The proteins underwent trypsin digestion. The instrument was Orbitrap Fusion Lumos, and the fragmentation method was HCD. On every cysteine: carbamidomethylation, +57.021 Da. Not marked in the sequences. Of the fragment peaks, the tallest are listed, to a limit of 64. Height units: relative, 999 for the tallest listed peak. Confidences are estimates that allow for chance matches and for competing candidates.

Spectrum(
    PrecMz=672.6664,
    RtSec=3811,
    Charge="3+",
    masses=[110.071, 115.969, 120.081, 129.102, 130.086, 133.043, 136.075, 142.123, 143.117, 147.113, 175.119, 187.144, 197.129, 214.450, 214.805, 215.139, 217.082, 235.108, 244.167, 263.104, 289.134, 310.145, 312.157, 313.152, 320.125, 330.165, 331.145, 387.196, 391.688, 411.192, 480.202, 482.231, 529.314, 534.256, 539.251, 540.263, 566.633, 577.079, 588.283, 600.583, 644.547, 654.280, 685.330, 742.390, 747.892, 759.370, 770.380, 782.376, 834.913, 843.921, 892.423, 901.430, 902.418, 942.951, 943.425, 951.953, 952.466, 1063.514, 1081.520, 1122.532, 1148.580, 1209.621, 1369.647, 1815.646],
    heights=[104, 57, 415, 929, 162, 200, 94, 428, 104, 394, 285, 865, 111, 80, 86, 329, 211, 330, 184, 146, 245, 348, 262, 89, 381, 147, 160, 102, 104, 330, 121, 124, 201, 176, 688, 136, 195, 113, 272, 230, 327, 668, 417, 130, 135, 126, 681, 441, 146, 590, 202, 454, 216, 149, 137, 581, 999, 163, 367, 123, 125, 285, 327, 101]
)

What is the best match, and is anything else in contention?
1. ITDFGLCKEGIKDGATM(+31.99)K | 90%

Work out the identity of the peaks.
120.081 imm(F)
129.102 y(1)-H2O
130.086 y(1)-NH3
133.043 imm(C(cam))
147.113 y(1)
187.144 a(2)
197.129 b(2)-H2O
215.139 b(2)
217.082 int(TD)
235.108 int(DF-CO)
263.104 int(DF)
289.134 int(CK)
310.145 y(2)
312.157 b(3)-H2O
320.125 int(DFG)
330.165 b(3)
331.145 int(GLC)
391.688 y(7)^2
411.192 y(3)
482.231 y(4)
534.256 b(5)
539.251 y(5)
654.280 y(6)
685.330 y(12)^2
759.370 b(14)-NH3^2
770.380 y(14)^2
782.376 y(7)
834.913 y(15)-H2O^2
843.921 y(15)^2
892.423 y(16)-H2O^2
901.430 y(16)^2
942.951 y(17)-H2O^2
943.425 y(17)-NH3^2
951.953 y(17)^2
952.466 y(9)
1063.514 y(10)-H2O
1081.520 y(10)
1209.621 y(11)
1369.647 y(12)

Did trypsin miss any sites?
missed=2; after K8 and K12.

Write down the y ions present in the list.
y1, y2, y3, y4, y5, y6, y7, y9, y10, y11, y12, y14, y15, y16 and y17.